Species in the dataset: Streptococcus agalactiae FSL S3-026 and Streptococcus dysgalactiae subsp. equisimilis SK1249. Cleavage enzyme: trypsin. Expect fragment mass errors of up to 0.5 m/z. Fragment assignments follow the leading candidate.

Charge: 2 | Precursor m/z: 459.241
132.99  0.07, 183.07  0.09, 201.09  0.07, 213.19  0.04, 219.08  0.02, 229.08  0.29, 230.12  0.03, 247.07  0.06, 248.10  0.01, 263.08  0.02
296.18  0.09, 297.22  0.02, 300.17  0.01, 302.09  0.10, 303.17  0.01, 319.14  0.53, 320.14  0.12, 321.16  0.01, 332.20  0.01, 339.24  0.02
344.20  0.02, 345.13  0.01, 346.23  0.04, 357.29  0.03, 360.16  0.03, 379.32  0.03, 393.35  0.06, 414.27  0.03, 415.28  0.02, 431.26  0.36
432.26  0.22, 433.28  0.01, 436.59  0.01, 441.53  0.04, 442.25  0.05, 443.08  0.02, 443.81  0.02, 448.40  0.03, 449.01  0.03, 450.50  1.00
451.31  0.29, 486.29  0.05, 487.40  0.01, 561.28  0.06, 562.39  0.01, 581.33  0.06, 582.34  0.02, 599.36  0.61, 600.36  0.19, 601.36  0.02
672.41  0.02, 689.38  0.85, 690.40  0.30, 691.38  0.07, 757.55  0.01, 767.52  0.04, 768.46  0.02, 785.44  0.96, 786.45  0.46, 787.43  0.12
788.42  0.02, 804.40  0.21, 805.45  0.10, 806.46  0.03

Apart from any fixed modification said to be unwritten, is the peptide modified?
Negative.

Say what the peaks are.
132.99: y1+ +N, 319.14: y2+ +W, 432.26: y3+ +I, 561.28: y4+ +E, 689.38: y5+ +K, 804.40: y6+ +D, 229.08: b2+ +LD, 357.29: b3+ +K, 486.29: b4+ +E, 599.36: b5+ +I, 785.44: b6+ +W, 302.09: y2-NH3+, 414.27: y3-H2O+, 672.41: y5-NH3+, 581.33: b5-H2O+, 767.52: b6-H2O+, 201.09: a2+, 450.50: parent-H2O++, 433.28: y3+ iso1, 487.40: b4+ iso1, 562.39: y4+ iso1, 600.36: b5+ iso1, 690.40: y5+ iso1, 786.45: b6+ iso1, 805.45: y6+ iso1

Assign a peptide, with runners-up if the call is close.
LDKEIWN
Est. probability: 99%

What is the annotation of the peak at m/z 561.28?
m/z 561.28 = y4+; the last 4 residues (EIWN), charge 1+.

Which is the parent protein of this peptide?
Protein B (P09879, Streptococcus agalactiae), residues 162 to 168 (other genes whose proteins hold it: 4).

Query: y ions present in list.
y1, y2, y3, y4, y5 and y6.

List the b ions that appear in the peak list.
b2, b3, b4, b5 and b6.